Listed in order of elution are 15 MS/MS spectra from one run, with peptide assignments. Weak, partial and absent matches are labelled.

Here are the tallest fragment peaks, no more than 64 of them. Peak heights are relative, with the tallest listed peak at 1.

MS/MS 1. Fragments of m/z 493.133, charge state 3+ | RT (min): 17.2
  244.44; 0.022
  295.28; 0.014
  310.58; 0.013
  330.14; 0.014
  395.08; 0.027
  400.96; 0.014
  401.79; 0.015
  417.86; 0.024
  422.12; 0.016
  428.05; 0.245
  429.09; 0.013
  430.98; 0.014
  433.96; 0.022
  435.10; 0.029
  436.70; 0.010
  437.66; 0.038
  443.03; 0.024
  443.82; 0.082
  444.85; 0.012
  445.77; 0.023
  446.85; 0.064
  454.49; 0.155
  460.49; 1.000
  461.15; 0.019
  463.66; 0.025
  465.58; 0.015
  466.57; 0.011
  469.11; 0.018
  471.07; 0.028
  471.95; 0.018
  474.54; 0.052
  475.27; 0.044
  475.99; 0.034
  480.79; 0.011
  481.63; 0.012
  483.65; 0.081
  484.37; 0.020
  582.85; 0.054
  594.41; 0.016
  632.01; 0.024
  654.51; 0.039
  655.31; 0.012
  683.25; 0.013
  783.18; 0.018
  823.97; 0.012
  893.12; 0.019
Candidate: no confident match

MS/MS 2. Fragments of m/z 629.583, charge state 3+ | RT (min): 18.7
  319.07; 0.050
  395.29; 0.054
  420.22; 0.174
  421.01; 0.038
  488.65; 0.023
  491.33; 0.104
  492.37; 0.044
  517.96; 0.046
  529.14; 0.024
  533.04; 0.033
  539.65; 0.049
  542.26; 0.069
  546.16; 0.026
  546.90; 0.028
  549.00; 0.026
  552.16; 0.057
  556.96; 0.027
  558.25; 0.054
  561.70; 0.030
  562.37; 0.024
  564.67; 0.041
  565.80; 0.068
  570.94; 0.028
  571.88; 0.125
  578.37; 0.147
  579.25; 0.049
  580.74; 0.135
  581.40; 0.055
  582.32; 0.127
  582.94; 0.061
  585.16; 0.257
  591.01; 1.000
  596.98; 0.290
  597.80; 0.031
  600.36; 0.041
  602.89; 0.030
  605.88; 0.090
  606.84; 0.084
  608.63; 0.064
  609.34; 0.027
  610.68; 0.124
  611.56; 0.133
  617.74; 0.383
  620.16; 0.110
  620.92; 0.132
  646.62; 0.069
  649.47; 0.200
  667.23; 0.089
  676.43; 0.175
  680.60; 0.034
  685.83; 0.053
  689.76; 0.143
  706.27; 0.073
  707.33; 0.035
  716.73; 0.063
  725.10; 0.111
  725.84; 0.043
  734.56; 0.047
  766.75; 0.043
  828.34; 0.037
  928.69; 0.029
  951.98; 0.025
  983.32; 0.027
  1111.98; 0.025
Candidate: S(ph)RTGSESS(ph)QTGASATSGR
Assignment confidence: 20%
Close rivals: SRTGS(ph)ESS(ph)QTGASATSGR [15%]; S(ph)RTGSES(ph)SQTGASATSGR [10%]; SRT(ph)GSESS(ph)QTGASATSGR [10%]
Fragment matches (best match): 420.22 y4; 491.33 y5 +A; 578.37 y6 +S; 649.47 y7 +A; 706.27 y8 +G; 591.01 b10(2+); 620.16 b11(2+) +G; 734.56 b14(2+) +ASA; 828.34 b16(2+) +TS; 600.36 b6-98; 542.26 b10-98(2+); 582.32 b10-18(2+); 570.94 b11-98(2+); 689.76 b13-18(2+); 610.68 b11-18(2+) or y13-98(2+); 596.98 prec-98(3+); 492.37 y5 M+1; 579.25 y6 M+1; 707.33 y8 M+1

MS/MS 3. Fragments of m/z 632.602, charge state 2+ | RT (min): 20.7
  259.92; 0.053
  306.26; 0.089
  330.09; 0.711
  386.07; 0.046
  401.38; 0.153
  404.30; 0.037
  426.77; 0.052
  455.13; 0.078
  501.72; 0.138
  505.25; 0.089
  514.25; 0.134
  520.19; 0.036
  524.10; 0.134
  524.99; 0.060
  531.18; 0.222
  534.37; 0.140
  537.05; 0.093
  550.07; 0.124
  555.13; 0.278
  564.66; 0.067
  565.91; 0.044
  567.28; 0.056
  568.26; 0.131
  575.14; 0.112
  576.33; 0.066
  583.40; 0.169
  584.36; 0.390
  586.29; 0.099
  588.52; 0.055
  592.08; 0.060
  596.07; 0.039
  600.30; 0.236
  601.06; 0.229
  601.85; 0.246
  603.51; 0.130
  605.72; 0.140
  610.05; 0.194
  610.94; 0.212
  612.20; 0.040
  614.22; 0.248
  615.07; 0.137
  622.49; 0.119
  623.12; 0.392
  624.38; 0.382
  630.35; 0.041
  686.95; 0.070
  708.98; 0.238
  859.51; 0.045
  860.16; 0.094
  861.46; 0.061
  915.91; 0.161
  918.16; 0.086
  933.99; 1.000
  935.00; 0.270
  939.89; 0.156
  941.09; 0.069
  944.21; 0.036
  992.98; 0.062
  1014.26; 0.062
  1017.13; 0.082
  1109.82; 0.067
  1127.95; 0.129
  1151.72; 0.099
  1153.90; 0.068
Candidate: unidentified

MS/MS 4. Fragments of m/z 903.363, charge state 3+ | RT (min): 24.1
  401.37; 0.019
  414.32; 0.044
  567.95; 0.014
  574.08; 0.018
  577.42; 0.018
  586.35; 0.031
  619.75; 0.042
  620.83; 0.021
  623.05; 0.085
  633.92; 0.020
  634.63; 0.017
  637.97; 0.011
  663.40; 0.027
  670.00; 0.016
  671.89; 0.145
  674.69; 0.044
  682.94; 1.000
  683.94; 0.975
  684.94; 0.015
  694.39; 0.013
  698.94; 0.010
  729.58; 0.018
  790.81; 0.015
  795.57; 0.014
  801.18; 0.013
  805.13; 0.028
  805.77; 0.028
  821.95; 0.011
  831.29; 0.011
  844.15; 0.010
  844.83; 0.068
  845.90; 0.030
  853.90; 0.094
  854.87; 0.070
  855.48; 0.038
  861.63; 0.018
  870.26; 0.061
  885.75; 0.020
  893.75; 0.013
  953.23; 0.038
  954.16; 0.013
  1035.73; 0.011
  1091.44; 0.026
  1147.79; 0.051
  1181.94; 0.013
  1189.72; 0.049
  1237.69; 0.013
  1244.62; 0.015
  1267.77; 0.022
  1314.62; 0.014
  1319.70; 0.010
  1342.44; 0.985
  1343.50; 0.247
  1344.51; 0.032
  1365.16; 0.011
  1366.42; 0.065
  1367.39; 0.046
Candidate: unassigned

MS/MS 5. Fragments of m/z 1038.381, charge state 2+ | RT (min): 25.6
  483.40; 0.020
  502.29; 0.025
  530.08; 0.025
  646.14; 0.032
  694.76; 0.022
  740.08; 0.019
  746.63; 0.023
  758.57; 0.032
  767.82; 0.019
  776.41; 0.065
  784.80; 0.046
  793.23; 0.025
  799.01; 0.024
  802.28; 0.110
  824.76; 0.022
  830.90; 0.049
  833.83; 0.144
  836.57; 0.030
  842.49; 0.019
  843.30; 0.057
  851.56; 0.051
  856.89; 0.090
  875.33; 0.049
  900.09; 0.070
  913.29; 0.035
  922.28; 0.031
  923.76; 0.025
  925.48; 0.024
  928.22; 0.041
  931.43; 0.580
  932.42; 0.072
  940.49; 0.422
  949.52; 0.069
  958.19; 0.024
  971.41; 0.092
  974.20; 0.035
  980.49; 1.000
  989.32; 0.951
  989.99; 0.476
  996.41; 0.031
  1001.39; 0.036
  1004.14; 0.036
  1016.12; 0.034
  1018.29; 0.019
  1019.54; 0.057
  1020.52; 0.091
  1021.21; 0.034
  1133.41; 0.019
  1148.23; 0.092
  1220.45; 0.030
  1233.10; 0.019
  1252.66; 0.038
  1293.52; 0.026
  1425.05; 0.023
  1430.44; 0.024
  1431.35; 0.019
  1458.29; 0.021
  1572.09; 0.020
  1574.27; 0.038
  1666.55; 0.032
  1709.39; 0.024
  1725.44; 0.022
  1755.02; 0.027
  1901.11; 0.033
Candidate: IYS(ph)SDS(ph)DEGSEEDKAQR
Assignment confidence: 55%
Close rivals: IYSS(ph)DS(ph)DEGSEEDKAQR [35%]
Protein's organism: Mus musculus
Fragment matches (best match): 502.29 y4; 875.33 y7 +EED; 1019.54 y9 +GS; 1148.23 y10 +E; 1430.44 y12 +S(ph)D; 646.14 b5; 928.22 b7 +S(ph)D; 1574.27 b13; 1001.39 y9-18; 1016.12 b9-98; 989.32 prec-98(2+)

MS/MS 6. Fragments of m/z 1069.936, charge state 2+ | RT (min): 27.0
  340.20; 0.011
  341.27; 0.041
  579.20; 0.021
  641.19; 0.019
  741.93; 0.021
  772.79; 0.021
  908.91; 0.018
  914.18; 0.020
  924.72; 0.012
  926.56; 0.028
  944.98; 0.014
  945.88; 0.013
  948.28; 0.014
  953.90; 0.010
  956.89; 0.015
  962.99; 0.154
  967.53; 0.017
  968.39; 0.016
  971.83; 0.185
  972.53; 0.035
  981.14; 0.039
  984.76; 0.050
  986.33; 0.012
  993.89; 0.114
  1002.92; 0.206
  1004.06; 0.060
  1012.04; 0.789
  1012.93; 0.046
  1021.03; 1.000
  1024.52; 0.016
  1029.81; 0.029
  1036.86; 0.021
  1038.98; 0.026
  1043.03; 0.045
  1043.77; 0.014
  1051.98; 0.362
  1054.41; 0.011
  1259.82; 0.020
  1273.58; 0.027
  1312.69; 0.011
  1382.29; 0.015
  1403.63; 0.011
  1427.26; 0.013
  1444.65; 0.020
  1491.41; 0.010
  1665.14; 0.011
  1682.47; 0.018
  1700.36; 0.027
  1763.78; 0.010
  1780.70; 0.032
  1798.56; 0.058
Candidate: GGGTS(ph)SGGSSSTNS(ph)LTGSRPPK
Assignment confidence: 5%
Close rivals: GGGTSSGGSS(ph)STNS(ph)LTGSRPPK [5%]; GGGTSSGGSSS(ph)TNS(ph)LTGSRPPK [5%]; GGGTSS(ph)GGSSSTNS(ph)LTGSRPPK [5%]
Fragment matches (best match): 1002.92 b12; 1798.56 b19; 1700.36 b19-98; 1021.03 prec-98(2+); 1004.06 b12 M+1

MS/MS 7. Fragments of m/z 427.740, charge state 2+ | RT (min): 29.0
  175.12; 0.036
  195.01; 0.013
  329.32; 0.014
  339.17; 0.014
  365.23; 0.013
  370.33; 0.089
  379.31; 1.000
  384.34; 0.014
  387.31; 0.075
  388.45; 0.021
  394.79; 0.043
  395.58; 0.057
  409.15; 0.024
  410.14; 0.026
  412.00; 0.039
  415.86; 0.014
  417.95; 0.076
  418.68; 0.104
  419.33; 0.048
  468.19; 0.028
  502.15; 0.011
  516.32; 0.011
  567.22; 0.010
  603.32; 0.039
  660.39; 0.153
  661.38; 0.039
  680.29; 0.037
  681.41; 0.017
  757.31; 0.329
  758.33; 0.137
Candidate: no peptide assigned

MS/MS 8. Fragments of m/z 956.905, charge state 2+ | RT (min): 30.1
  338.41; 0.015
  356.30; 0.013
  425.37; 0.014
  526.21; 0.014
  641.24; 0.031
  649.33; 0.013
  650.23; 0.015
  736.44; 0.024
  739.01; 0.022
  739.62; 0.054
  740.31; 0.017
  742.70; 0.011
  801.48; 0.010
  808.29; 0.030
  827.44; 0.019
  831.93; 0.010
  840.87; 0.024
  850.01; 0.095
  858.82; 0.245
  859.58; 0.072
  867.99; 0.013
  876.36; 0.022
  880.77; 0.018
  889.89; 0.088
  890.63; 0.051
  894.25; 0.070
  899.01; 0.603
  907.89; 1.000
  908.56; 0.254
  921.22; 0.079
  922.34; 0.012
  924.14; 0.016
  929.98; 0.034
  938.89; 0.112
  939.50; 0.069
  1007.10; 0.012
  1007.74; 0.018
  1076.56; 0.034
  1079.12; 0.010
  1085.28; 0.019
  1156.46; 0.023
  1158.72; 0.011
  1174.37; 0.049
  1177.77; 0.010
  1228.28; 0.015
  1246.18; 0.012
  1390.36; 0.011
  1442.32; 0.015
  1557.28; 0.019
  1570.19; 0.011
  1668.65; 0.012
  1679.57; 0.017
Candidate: RAQS(ph)TDS(ph)LGTSSSLQSK
Assignment confidence: 80%
Close rivals: RAQST(ph)DS(ph)LGTSSSLQSK [10%]; RAQS(ph)TDSLGT(ph)SSSLQSK [5%]
Protein's organism: Mus musculus
Fragment matches (best match): 649.33 y6; 736.44 y7 +S; 894.25 y9 +GT; 1174.37 y11 +S(ph)L; 739.01 b6; 876.36 y9-18; 1076.56 y11-98; 1156.46 y11-18; 526.21 b5-98; 641.24 b6-98; 808.29 b7-98; 921.22 b8-98; 1668.65 b16-98; 907.89 prec-98(2+); 922.34 b8-98 M+1

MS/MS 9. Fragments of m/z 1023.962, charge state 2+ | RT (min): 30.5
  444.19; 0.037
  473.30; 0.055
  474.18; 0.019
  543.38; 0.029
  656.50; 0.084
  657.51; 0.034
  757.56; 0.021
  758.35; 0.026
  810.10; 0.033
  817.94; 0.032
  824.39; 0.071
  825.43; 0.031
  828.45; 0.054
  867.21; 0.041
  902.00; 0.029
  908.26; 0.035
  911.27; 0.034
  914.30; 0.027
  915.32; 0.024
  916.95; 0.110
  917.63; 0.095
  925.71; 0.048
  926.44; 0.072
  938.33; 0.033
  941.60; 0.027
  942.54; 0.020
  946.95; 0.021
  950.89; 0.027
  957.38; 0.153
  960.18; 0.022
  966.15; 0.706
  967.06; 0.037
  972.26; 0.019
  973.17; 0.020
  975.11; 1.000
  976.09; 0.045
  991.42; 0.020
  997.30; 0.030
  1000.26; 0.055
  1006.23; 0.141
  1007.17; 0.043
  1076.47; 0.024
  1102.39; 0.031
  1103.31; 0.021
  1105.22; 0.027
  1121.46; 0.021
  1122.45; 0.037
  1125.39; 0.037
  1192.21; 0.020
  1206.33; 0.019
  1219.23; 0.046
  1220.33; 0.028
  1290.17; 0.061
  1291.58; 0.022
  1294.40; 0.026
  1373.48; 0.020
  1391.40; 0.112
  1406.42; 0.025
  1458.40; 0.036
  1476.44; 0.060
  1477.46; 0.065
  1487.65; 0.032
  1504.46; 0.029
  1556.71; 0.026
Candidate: VTDKVLTANS(ph)NPSS(ph)PSAAK
Assignment confidence: 80%
Close rivals: VTDKVLTANS(ph)NPS(ph)SPSAAK [15%]
Protein's organism: Mus musculus
Fragment matches (best match): 473.30 y5; 824.39 y8 +PSS(ph); 938.33 y9 +N; 1105.22 y10 +S(ph); 1391.40 y13 +TAN; 1504.46 y14 +L; 444.19 b4; 543.38 b5 +V; 656.50 b6 +L; 757.56 b7 +T; 828.45 b8 +A; 1121.46 y11-98; 1373.48 y13-18; 1125.39 b11-98; 1476.44 b14-98; 1556.71 b14-18; 902.00 b18-98(2+); 975.11 prec-98(2+); 474.18 y5 M+1; 657.51 b6 M+1; 825.43 y8 M+1; 1477.46 b14-98 M+1

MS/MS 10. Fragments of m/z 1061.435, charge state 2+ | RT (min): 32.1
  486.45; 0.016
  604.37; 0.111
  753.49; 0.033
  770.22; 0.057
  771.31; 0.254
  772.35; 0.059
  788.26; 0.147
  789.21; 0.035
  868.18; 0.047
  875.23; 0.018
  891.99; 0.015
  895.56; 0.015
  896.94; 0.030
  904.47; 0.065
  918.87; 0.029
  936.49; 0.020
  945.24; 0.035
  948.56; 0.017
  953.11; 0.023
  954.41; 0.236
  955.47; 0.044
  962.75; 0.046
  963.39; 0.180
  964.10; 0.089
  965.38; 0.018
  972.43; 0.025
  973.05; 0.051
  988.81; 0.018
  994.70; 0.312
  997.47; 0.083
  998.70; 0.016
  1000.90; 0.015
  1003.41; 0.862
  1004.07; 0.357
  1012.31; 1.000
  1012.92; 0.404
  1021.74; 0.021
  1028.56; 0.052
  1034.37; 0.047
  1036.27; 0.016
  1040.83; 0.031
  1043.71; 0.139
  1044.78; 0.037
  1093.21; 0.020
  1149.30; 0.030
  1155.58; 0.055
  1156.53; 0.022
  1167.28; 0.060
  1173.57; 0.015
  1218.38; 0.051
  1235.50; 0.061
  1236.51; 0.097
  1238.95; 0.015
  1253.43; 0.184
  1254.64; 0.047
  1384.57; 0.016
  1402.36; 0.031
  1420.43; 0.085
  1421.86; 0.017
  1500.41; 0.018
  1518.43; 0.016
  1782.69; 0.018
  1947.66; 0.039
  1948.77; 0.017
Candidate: SEIRESSPSNS(ph)PS(ph)PQGFR
Assignment confidence: 35%
Close rivals: SEIRESS(ph)PSNS(ph)PSPQGFR [25%]; SEIRESSPS(ph)NSPS(ph)PQGFR [10%]; SEIRESS(ph)PSNSPS(ph)PQGFR [10%]
Fragment matches (best match): 604.37 y5; 1149.30 y9; 1420.43 y12 +SPS; 896.94 y15(2+) +RES; 1947.66 b17; 753.49 y6-18; 1218.38 y10-18; 1235.50 y11-98; 1402.36 y12-18; 904.47 y16-98(2+); 1253.43 b12-98; 1782.69 b16-18; 771.31 y6 or b7-18; 1236.51 y10 or b11-18; 1012.31 prec-98(2+); 1948.77 b17 M+1

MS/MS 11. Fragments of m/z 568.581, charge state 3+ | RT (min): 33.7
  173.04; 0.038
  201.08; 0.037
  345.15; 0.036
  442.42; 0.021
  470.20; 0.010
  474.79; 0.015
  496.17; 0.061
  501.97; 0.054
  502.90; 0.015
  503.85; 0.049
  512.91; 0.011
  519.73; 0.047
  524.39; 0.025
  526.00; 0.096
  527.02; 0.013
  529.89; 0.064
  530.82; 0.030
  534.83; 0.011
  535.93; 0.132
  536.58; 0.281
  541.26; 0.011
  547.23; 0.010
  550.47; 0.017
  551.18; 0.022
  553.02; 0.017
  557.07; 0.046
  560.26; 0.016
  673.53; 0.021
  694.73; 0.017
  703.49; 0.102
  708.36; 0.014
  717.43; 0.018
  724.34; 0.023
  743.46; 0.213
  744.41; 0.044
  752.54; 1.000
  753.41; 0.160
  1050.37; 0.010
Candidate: TVGTNT(ph)PPS(ph)PGFGRR
Assignment confidence: 55%
Close rivals: TVGT(ph)NTPPS(ph)PGFGRR [30%]
Protein's organism: Mus musculus
Fragment matches (best match): 526.00 y9(2+); 673.53 y11(2+) +NT(ph); 752.54 y13(2+) +GT; 501.97 y13(3+); 201.08 b2 +TV; 557.07 b10(2+); 703.49 y13-98(2+); 743.46 y13-18(2+); 173.04 a2; 535.93 prec-98(3+)

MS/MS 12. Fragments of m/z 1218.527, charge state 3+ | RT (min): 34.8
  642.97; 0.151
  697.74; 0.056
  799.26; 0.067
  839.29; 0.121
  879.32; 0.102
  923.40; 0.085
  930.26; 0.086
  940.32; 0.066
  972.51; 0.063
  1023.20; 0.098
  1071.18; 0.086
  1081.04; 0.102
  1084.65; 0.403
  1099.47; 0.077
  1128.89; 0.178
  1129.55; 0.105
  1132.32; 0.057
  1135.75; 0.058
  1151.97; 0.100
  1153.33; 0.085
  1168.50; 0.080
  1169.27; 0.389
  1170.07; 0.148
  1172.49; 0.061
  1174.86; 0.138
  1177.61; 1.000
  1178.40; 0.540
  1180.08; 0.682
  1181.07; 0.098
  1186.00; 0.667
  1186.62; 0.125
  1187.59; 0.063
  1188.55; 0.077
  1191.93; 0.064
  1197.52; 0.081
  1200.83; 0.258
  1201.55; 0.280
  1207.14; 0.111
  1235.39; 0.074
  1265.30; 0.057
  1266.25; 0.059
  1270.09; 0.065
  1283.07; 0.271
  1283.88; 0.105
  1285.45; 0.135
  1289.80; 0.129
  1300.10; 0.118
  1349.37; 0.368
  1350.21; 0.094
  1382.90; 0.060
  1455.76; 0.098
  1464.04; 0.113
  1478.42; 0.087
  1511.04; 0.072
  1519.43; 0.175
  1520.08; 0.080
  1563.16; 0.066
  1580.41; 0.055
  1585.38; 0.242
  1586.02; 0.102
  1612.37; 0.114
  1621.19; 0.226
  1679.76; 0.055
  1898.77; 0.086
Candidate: QADVADQQTTELPAENGETENQSPAS(ph)EEEKEAK
Assignment confidence: 50%
Close rivals: QADVADQQTTELPAENGETENQS(ph)PASEEEKEAK [35%]
Protein's organism: Mus musculus
Fragment matches (best match): 1197.52 y10; 642.97 y11(2+) +S; 1177.61 y21(2+); 1349.37 y24(2+) +TEL; 1464.04 y26(2+) +QT; 1585.38 y28(2+) +DQ; 1081.04 y29(3+) +A; 1099.47 y10-98; 1186.62 y11-98; 1084.65 y19-18(2+); 1168.50 y21-18(2+); 1300.10 y24-98(2+); 839.29 b8-17; 1128.89 y20(2+) or y21-98(2+); 1621.19 y29(2+) or y30-98(2+); 1186.00 prec-98(3+)

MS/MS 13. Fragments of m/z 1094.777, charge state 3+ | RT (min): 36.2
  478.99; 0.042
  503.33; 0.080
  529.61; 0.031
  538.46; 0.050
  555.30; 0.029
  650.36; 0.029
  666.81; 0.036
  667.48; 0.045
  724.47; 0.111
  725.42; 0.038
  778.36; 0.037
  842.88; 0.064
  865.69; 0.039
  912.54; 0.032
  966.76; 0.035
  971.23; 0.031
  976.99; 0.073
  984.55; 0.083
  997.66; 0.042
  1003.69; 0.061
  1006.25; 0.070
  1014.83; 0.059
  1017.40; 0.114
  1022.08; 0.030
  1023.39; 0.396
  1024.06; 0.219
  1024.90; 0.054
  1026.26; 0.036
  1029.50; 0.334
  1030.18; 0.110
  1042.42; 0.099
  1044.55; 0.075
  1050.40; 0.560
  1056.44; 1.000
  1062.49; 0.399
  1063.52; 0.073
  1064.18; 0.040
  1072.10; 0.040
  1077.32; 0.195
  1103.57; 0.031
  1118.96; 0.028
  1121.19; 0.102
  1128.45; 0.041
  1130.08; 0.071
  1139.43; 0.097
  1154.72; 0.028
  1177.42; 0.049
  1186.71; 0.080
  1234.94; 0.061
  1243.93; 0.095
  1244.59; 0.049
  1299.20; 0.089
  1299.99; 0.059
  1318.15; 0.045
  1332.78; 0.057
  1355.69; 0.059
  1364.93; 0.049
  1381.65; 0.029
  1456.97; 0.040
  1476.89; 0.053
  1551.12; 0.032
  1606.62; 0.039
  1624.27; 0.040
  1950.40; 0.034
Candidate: GTGPGGQLQDLDC(cam)S(ph)SS(ph)DDEGATQNTKPSATK
Assignment confidence: 35%
Close rivals: GTGPGGQLQDLDC(cam)S(ph)S(ph)SDDEGATQNTKPSATK [30%]; GTGPGGQLQDLDC(cam)SS(ph)S(ph)DDEGATQNTKPSATK [20%]
Protein's organism: Mus musculus
Fragment matches (best match): 666.81 y13(2+); 724.47 y14(2+) +D; 1130.08 y20(2+); 1243.93 y22(2+) +DL; 1456.97 y26(2+); 1042.42 y29(3+) +GPG; 1024.06 b11; 1139.43 b12 +D; 1950.40 b18; 1154.72 b22(2+); 1128.45 y11-18; 984.55 y27-18(3+); 1006.25 b11-18; 966.76 b18-18(2+); 1017.40 y28-17(3+) or y28-18(3+); 1023.39 y19-98(2+) or y28(3+); 1062.49 prec-98(3+); 1024.90 b11 M+1

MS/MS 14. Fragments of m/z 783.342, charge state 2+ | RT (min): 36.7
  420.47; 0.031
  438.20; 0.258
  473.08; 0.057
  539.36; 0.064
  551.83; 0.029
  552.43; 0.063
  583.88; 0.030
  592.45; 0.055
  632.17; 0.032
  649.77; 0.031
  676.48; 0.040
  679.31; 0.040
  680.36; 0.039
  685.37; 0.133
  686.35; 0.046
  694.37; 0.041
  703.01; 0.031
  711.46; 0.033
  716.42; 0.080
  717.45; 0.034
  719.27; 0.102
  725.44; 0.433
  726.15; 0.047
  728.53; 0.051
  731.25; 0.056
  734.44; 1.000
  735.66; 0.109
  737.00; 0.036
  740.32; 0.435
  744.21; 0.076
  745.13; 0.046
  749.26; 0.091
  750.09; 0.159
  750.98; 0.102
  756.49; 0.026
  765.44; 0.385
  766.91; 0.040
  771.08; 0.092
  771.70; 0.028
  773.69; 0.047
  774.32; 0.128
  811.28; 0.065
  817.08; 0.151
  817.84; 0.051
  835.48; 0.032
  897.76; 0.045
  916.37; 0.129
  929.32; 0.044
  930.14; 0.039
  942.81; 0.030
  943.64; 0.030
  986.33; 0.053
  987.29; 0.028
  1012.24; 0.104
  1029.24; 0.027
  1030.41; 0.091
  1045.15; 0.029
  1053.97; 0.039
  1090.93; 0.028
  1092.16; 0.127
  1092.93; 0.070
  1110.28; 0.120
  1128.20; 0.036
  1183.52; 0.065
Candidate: GSAS(ph)PGLS(ph)PLTPGHK
Assignment confidence: 70%
Close rivals: GS(ph)ASPGLS(ph)PLTPGHK [25%]
Protein's organism: Mus musculus
Fragment matches (best match): 438.20 y4; 539.36 y5 +T; 749.26 y7 +PL; 916.37 y8 +S(ph); 1183.52 y11 +PGL; 817.08 b8; 632.17 b7-18; 719.27 b8-98; 929.32 b10-98; 1030.41 b11-98; 1110.28 b11-18; 734.44 prec-98(2+); 774.32 prec-18(2+)

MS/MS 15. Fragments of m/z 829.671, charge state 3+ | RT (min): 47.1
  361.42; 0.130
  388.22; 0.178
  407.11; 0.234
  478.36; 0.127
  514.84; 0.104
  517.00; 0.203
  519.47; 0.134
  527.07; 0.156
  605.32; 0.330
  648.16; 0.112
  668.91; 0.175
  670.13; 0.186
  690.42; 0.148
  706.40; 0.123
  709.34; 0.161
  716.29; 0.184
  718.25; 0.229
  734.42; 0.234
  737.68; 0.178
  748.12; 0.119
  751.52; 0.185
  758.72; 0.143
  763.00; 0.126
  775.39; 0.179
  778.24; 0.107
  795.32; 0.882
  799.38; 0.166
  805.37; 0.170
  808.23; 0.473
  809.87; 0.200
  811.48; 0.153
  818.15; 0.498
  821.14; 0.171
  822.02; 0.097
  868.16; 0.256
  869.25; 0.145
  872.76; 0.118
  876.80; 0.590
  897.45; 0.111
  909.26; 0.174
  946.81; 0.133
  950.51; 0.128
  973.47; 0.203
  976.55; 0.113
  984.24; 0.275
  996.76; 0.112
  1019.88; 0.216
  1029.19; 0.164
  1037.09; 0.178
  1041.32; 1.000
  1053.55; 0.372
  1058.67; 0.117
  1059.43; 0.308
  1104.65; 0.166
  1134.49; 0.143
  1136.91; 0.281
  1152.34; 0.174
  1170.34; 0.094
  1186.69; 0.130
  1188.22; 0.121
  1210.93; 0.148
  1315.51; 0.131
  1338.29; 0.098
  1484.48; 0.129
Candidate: TIDQFEYDGC(cam)DNC(cam)DAYLQMK selected as M+1
Assignment confidence: 90%
Close rivals: none in contention
Fragment matches: 519.47 y4; 514.84 y8(2+); 709.34 y11(2+) +C(cam)DN; 737.68 y12(2+) +G; 795.32 y13(2+) +D; 876.80 y14(2+) +Y; 1136.91 y18(2+); 605.32 b5; 734.42 b6 +E; 897.45 b7 +Y; 809.87 b13(2+); 1041.32 b17(2+); 1170.34 b19(2+) +QM; 388.22 y3-18; 716.29 b6-18; 706.40 a6

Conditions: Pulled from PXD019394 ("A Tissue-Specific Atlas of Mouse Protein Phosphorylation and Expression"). Sample origin: Mus musculus. Tissue protein extracts separated by SDS-PAGE (65 µg), gel slices digested in-gel with trypsin; phosphopeptides enriched by SCX fractionation and IMAC; LC-MS/MS on LTQ-Velos-Orbitrap. Sample conditions: run type: fraction series; material: testis; extract: phosphopeptides, SCX-IMAC enrichment; fraction: 6. Protease: trypsin. Which fragmentation method? CID. Low-resolution MS/MS; allow 0.5 m/z on fragment masses.